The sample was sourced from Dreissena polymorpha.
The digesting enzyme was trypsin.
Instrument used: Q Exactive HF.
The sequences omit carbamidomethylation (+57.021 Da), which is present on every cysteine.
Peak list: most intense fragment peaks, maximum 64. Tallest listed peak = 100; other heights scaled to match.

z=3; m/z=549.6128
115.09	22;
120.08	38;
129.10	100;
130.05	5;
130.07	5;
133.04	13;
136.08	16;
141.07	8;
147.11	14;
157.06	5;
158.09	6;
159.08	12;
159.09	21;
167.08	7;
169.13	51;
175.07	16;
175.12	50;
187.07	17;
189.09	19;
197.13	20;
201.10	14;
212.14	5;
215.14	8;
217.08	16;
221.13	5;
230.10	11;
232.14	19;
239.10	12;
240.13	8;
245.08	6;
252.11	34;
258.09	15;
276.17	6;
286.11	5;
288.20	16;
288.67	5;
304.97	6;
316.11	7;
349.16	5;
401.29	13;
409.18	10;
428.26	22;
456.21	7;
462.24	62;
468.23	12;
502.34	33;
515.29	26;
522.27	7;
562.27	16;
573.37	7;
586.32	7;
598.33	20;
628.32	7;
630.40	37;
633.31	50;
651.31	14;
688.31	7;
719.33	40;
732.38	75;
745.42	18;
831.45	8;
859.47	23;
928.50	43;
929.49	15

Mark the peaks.
C(cam) immonium = 133.04, y1-NH3+ = 158.09, y1+ = 175.12, b2+ = 252.11, b3+ = 349.16, b4+ = 462.24, internal-PLPC = 468.23, y4+ = 562.27, y5+ = 633.31, b6+ = 719.33, y6+ = 732.38, y7+ = 831.45, y8+ = 928.50

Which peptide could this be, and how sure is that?
HNPLPCPVVAQCVR (99%)